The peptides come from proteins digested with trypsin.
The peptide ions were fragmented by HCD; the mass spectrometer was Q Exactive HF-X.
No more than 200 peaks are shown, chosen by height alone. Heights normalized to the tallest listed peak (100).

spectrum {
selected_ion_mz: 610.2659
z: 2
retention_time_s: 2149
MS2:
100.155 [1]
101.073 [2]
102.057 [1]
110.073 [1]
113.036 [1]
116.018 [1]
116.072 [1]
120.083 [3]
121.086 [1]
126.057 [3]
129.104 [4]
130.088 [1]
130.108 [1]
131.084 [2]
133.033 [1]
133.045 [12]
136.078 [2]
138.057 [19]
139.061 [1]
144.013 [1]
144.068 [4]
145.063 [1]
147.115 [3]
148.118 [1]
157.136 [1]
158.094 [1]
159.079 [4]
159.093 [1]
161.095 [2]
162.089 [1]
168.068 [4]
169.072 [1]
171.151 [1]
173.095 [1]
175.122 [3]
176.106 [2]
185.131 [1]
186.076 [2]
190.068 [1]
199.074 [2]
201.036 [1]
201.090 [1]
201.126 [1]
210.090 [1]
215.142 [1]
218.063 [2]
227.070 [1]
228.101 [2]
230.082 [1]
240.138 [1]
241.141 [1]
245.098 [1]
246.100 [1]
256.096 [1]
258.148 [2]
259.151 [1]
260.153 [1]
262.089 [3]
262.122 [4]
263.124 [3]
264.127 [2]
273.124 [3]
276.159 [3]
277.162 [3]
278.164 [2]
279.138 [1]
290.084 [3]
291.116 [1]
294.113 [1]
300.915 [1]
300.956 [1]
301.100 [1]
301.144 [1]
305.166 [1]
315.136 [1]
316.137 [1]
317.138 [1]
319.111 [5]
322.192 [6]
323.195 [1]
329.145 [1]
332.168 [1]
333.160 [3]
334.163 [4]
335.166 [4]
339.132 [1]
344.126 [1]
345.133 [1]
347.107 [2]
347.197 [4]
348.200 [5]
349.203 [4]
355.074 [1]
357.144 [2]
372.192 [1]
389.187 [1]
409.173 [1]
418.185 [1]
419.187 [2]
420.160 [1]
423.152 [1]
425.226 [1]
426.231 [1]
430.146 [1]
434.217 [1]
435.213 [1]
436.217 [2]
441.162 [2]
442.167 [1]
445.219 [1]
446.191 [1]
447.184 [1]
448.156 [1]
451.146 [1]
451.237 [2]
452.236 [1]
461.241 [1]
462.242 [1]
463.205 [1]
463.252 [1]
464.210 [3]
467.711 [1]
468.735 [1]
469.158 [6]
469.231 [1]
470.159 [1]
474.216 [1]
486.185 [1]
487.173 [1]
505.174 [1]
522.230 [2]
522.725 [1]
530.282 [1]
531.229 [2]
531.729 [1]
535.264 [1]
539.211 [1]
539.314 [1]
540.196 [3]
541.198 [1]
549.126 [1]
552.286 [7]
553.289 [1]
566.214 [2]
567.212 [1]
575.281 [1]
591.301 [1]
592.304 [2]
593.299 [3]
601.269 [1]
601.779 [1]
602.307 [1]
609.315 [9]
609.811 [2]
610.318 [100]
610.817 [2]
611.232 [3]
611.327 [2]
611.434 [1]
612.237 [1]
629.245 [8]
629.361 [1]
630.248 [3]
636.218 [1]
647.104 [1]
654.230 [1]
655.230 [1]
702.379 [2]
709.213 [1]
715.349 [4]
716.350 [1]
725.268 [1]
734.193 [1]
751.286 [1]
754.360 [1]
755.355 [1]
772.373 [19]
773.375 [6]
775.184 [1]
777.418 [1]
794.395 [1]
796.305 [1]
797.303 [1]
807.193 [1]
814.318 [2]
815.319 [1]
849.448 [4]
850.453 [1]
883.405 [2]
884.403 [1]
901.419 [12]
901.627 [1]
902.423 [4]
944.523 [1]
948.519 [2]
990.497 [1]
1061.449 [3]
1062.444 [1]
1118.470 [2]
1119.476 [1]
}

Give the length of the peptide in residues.
The peptide is 10 residues long.

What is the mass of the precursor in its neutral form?
Mass (neutral) 1218.517 Da, computed as (m/z − 1.00728) × 2.

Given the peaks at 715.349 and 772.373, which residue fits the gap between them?
gap=57.024; residue=glycine (G); residue mass=57.021

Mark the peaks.
175.122: y1 +R, 322.192: y2 +F, 451.237: y3 +E, 552.286: y4 +T, 715.349: y5 +Y, 772.373: y6 +G, 901.419: y7 +E, 1061.449: y8 +C(cam), 531.229: y8²⁺, 1118.470: y9 +G, 159.079: b2 +TG, 319.111: b3 +C(cam), 448.156: b4 +E, 505.174: b5 +G, 158.094: y1-NH3, 305.166: y2-NH3, 535.264: y4-NH3, 754.360: y6-H2O, 883.405: y7-H2O, 301.100: b3-H2O, 430.146: b4-H2O, 751.286: b7-H2O, 131.084: a2, 291.116: a3, 420.160: a4, 347.107: internal GC(cam)E, 102.057: imm(E), 120.083: imm(F), 133.045: imm(C(cam)), 136.078: imm(Y), 323.195: y2+i, 452.236: y3+i, 531.729: y8²⁺+i, 553.289: y4+i, 716.350: y5+i, 773.375: y6+i, 884.403: y7-H2O+i, 902.423: y7+i, 1062.444: y8+i, 1119.476: y9+i

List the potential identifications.
TGC(cam)EGYTEFR (confident)
Likely interfering peptide: SGQVFYLHNR (2+, m/z 610.82): 145.063: b2, 273.124: b3, 372.192: b4, 539.314: y4, 702.379: y5, 849.448: y6, 948.519: y7